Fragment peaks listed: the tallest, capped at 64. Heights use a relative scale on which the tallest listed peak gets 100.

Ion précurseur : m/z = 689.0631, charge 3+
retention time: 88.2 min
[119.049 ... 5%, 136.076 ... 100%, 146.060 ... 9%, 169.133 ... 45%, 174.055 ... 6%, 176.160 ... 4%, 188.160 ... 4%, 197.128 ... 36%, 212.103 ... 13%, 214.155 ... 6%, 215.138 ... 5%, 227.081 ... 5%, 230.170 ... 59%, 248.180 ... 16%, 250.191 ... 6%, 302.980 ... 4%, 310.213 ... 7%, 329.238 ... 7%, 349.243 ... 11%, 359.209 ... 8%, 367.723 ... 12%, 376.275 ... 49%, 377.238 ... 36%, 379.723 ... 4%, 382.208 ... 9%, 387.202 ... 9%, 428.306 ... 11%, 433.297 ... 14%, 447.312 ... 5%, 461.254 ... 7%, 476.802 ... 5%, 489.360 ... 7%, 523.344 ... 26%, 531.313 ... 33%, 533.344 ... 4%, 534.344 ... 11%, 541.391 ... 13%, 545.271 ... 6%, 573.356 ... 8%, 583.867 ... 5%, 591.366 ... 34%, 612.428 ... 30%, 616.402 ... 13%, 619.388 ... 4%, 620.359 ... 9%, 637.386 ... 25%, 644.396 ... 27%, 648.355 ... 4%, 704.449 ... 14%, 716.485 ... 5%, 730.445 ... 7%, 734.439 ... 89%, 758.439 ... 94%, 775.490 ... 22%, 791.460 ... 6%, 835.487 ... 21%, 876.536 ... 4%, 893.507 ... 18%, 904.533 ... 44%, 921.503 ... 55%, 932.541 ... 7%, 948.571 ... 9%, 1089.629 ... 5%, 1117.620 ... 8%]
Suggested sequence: [+229.1629]-FPGINYPVLTPNFK[+229.1629] [confident]
Modified residues: a TMT 6/10/11-plex tag on the N-terminus and a TMT 6/10/11-plex tag on K14
Molecular formula: C95[13C]8H155N19[15N]2O23
Calculated mass: 2064.1814 Da
Precursor mass error: -6.7 ppm
Share of listed intensity explained: 71%
Cleavages seen: 11 of 13
Protein's organism: Equus caballus
Neutral mass: 2064.167 Da
Residues whose order the peaks leave open: P2-G3, P7-V8
Fragment ions:
[119.049 ... 5% none, 136.076 ... 100% Y immonium, 146.060 ... 9% none, 169.133 ... 45% internal PV-CO, 174.055 ... 6% none, 176.160 ... 4% none, 188.160 ... 4% none, 197.128 ... 36% internal PV, 212.103 ... 13% internal PN, 214.155 ... 6% none, 215.138 ... 5% internal LT, 227.081 ... 5% none, 230.170 ... 59% intact tag, 248.180 ... 16% none, 250.191 ... 6% none, 302.980 ... 4% none, 310.213 ... 7% internal PVL, 329.238 ... 7% none, 349.243 ... 11% a_1, 359.209 ... 8% y_4-NH3(2+), 367.723 ... 12% y_4(2+), 376.275 ... 49% y_1, 377.238 ... 36% b_1, 379.723 ... 4% none, 382.208 ... 9% internal PGIN, 387.202 ... 9% none, 428.306 ... 11% none, 433.297 ... 14% none, 447.312 ... 5% none, 461.254 ... 7% none, 476.802 ... 5% none, 489.360 ... 7% none, 523.344 ... 26% y_2, 531.313 ... 33% b_3, 533.344 ... 4% none, 534.344 ... 11% none, 541.391 ... 13% none, 545.271 ... 6% internal PGINY, 573.356 ... 8% none, 583.867 ... 5% none, 591.366 ... 34% none, 612.428 ... 30% none, 616.402 ... 13% a_4, 619.388 ... 4% none, 620.359 ... 9% y_3-NH3, 637.386 ... 25% y_3, 644.396 ... 27% b_4, 648.355 ... 4% none, 704.449 ... 14% none, 716.485 ... 5% none, 730.445 ... 7% a_5, 734.439 ... 89% y_4, 758.439 ... 94% b_5, 775.490 ... 22% none, 791.460 ... 6% none, 835.487 ... 21% y_5, 876.536 ... 4% none, 893.507 ... 18% a_6, 904.533 ... 44% none, 921.503 ... 55% b_6, 932.541 ... 7% none, 948.571 ... 9% y_6, 1089.629 ... 5% a_8, 1117.620 ... 8% b_8]

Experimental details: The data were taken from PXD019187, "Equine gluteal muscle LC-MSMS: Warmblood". Species of origin: Equus caballus. Sample details: strain: Warmblood; material: gluteus medius muscle; mixed groups: myofibrillar myopathy and control horses in one TMT10 set; extract: RIPA buffer protein extract, tryptic peptides. The proteins underwent trypsin digestion. Tandem mass spectra were obtained on Q Exactive HF.